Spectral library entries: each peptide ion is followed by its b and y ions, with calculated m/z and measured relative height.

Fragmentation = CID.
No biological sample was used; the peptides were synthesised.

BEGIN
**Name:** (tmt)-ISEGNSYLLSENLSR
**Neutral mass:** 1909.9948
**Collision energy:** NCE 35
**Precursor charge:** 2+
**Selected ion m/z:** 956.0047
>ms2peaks
343.254 [35] b1;
375.235 [3] y3;
430.286 [19] b2;
466.264 [1] y8 2+;
489.278 [42] y4;
559.329 [37] b3;
591.312 [2] y10 2+;
616.350 [12] b4;
618.321 [10] y5;
676.844 [1] y12 2+;
705.353 [47] y6;
730.393 [34] b5;
741.365 [2] y13 2+;
784.881 [3] y14 2+;
817.425 [32] b6;
818.437 [52] y7;
931.521 [39] y8;
980.489 [55] b7;
1093.573 [82] b8;
1094.584 [57] y9;
1181.616 [31] y10;
1206.657 [71] b9;
1293.689 [16] b10;
1295.659 [17] y11;
1352.680 [80] y12;
1422.731 [26] b11;
1481.723 [22] y13;
1536.774 [13] b12;
1568.755 [100] y14;
1649.858 [7] b13;
1736.890 [16] b14
END

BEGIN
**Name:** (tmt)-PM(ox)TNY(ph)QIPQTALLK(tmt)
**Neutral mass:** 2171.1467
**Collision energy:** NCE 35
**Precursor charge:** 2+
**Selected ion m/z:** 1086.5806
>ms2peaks
376.276 [21] y1;
474.258 [3] b2;
489.360 [13] y2;
556.866 [2] y8 2+;
575.306 [1] b3;
602.444 [13] y3;
673.481 [8] y4;
689.349 [3] b4;
742.410 [1] y10 2+;
774.529 [10] y5;
799.431 [2] y11 2+;
849.955 [1] y12 2+;
902.587 [4] y6;
923.473 [2] y13 2+;
932.379 [4] b5;
999.640 [100] y7;
1060.437 [18] b6;
1112.724 [7] y8;
1173.521 [47] b7;
1240.783 [4] y9;
1270.574 [1] b8;
1398.633 [3] b9;
1483.812 [5] y10;
1499.680 [3] b10;
1570.717 [2] b11;
1597.855 [5] y11;
1683.802 [5] b12;
1698.903 [4] y12;
1796.885 [12] b13
END

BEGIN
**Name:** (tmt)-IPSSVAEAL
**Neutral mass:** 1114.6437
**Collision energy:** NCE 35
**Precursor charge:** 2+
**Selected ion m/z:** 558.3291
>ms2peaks
203.139 [29] y2;
332.182 [14] y3;
343.254 [71] b1;
403.219 [29] y4;
502.287 [57] y5;
527.339 [29] b3;
713.440 [57] b5;
773.404 [43] y8;
784.477 [43] b6;
913.519 [100] b7
END

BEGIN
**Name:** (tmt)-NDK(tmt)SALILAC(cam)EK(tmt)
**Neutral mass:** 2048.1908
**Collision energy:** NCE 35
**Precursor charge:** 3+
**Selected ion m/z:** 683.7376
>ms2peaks
333.178 [2] y3 2+;
344.213 [1] b1;
376.276 [14] y1;
408.753 [2] b3 2+;
452.269 [4] b4 2+;
459.240 [13] b2;
487.787 [14] b5 2+;
505.318 [12] y2;
544.329 [39] b6 2+;
600.871 [100] b7 2+;
657.413 [87] b8 2+;
665.349 [41] y3;
692.932 [11] b9 2+;
736.386 [36] y4;
772.947 [11] b10 2+;
795.986 [16] y10 2+;
837.468 [14] b11 2+;
849.470 [24] y5;
853.500 [1] y11 2+;
962.554 [7] y6;
974.567 [1] b5;
1075.638 [3] y7;
1087.651 [2] b6;
1146.675 [1] y8;
1200.735 [2] b7
END

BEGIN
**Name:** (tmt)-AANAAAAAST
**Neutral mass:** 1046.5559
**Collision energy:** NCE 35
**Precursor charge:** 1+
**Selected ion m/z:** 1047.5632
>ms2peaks
301.207 [2] b1;
372.244 [5] b2;
486.287 [27] b3;
557.324 [41] b4;
628.362 [72] b5;
699.399 [89] b6;
770.436 [99] b7;
841.473 [100] b8;
928.505 [67] b9
END

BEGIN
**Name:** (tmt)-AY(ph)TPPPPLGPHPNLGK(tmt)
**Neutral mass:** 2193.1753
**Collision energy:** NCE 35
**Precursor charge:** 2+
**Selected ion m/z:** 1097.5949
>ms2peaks
376.276 [1] y1;
544.237 [2] b2;
645.285 [5] b3;
678.404 [1] y11 2+;
742.337 [1] b4;
757.477 [8] y5;
775.456 [4] y13 2+;
894.536 [1] y6;
991.589 [3] y7;
1033.496 [7] b7;
1048.610 [100] y8;
1146.580 [5] b8;
1203.601 [3] b9;
1258.747 [2] y10;
1355.800 [4] y11;
1437.713 [5] b11;
1452.852 [3] y12;
1549.905 [16] y13
END